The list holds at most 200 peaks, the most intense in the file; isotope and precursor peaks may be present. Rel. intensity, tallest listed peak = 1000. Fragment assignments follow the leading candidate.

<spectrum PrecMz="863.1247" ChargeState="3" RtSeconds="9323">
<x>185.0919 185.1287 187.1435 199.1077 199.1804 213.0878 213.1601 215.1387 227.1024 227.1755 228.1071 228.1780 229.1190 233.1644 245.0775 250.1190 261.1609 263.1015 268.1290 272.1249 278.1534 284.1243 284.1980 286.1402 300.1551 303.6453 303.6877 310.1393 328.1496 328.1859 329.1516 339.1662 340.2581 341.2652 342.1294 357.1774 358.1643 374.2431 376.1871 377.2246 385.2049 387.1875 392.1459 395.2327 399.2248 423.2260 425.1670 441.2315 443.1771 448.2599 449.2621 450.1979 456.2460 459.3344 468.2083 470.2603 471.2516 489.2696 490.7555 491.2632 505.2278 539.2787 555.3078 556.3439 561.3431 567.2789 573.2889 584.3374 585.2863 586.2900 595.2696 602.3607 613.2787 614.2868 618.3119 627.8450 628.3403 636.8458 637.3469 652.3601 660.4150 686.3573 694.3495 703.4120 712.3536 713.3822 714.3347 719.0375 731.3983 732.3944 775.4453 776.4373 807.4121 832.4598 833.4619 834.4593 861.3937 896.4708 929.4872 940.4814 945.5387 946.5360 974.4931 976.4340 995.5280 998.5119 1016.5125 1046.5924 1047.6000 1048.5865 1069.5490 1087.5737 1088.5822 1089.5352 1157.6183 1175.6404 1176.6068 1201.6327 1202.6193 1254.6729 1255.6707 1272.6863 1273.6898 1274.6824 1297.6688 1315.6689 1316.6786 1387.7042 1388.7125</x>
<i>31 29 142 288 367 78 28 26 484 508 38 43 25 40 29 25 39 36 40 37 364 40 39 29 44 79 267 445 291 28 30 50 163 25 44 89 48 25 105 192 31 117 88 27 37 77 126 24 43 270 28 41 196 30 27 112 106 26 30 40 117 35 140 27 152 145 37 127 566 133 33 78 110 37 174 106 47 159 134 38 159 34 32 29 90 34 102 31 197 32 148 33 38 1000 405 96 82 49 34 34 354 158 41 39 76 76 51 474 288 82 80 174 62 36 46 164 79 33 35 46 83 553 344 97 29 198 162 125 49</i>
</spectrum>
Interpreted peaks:
y2 +MK 278.1534
y3 +V 377.2246
y4 +A 448.2599
y5 +L 561.3431
y6 +V 660.4150
y7 +D 775.4453
y8 +G 832.4598
y9 +I 945.5387
y10 +T 1046.5924
y11 +E 1175.6404
y12 +P 1272.6863
y12 2+ 636.8458
y13 +D 1387.7042
y13 2+ 694.3495
b2 +LL 227.1755
b3 +L 340.2581
b5 +FD 602.3607
b6 +E 731.3983
b8 +PT 929.4872
b9 +S 1016.5125
b10 +A 1087.5737
b12 +LD 1315.6689
y11-H2O 1157.6183
y12-H2O 1254.6729
y12-NH3 1255.6707
y12-H2O 2+ 627.8450
b5-H2O 584.3374
b6-H2O 713.3822
b9-H2O 998.5119
b10-H2O 1069.5490
b12-H2O 1297.6688
a2 199.1804
internal-DP-CO 185.0919
internal-AL 185.1287
internal-TI-CO 187.1435
internal-PT 199.1077
internal-DP 213.0878
internal-VL 213.1601
internal-TI 215.1387
internal-EP 227.1024
internal-LD 229.1190
internal-LF-CO 233.1644
internal-DE 245.0775
internal-LF 261.1609
internal-FD 263.1015
internal-PTS-H2O 268.1290
internal-GDV 272.1249
internal-VLA 284.1980
internal-PTS 286.1402
internal-ALD 300.1551
internal-EPT-H2O 310.1393
internal-EPT 328.1496
internal-DVL 328.1859
internal-DEP 342.1294
internal-PTSA 357.1774
internal-LLF 374.2431
internal-LFD 376.1871
internal-SALD 387.1875
internal-FDE 392.1459
internal-DVLA 399.2248
internal-PETI 441.2315
internal-DEPT 443.1771
internal-PTSAL 470.2603
internal-LLFD 489.2696
internal-LFDE 505.2278
internal-PTSALD 585.2863
internal-PETIGD 613.2787
internal-EP M+1 228.1071
b2 M+1 228.1780
internal-EPT M+1 329.1516
b3 M+1 341.2652
y4 M+1 449.2621
internal-PTSALD M+1 586.2900
internal-PETIGD M+1 614.2868
y12 2+ M+1 637.3469
y8 M+1 833.4619
y8 M+2 834.4593
y9 M+1 946.5360
y10 M+1 1047.6000
b10 M+1 1088.5822
y12 M+1 1273.6898
y12 M+2 1274.6824
b12 M+1 1316.6786
y13 M+1 1388.7125
Interpretation: LLLFDEPTSALDPETIGDVLAVMK
Confidence: 99%
Other contenders: none
Monoisotopic mass: 2586.3503 Da
Mass error: +0.8 ppm
Bonds covered: 19 of 23
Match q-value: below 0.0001
Species: Streptococcus mutans
Residues whose order the peaks leave open: F4-D5, P7-T8, M23-K24

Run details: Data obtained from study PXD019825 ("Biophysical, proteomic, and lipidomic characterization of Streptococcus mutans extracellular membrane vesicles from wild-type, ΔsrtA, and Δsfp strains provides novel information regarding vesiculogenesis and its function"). Sampled organism(s): Streptococcus mutans serotype C. Sample conditions: material: cytoplasmic membrane; medium: Terleckyj defined medium; genotype: wild type. Enzyme used for proteolysis: trypsin. Instrument: Q Exactive HF.